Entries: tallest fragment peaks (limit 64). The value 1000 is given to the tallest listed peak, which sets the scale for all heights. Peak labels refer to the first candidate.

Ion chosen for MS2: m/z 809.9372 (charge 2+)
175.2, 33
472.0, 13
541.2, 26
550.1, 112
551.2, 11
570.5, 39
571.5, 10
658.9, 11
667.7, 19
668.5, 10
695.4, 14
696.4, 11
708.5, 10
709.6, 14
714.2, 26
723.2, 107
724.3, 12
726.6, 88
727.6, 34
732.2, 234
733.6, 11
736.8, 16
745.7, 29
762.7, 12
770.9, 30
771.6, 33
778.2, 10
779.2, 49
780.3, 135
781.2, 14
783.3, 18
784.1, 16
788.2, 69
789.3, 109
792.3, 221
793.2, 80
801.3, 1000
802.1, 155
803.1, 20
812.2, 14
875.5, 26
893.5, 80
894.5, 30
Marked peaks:
175.2 → y1 +R
570.5 → y5
726.6 → y6 +R
550.1 → y9^2 +RTD
745.7 → y12^2 +LYD
893.5 → b7
723.2 → b12^2
875.5 → b7-H2O
801.3 → p-H2O^2
571.5 → y5 M+1
727.6 → y6 M+1
894.5 → b7 M+1
Best candidate: ELYDRTDRPGLKR
How sure: 99%
Elemental formula: C69H115N23O22
Calculated monoisotopic mass: 1617.8587 Da
Error: +0.7 ppm
Bond coverage: 5 of 12
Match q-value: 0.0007
Source protein: Dense granule protein 3 (GRA3, B6KEU8)
Protein positions: 125-137
Organism: Toxoplasma gondii
Observed mass: 1617.860 Da
Residues the ladder does not order: L2-D4, R5-D7, P9-K12

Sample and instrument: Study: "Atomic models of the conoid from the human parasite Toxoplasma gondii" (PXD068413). The sample was sourced from Toxoplasma gondii. Digestion was done with trypsin. The experiment used Orbitrap Eclipse as its mass spectrometer. Fragment m/z values are accurate only to about 0.5.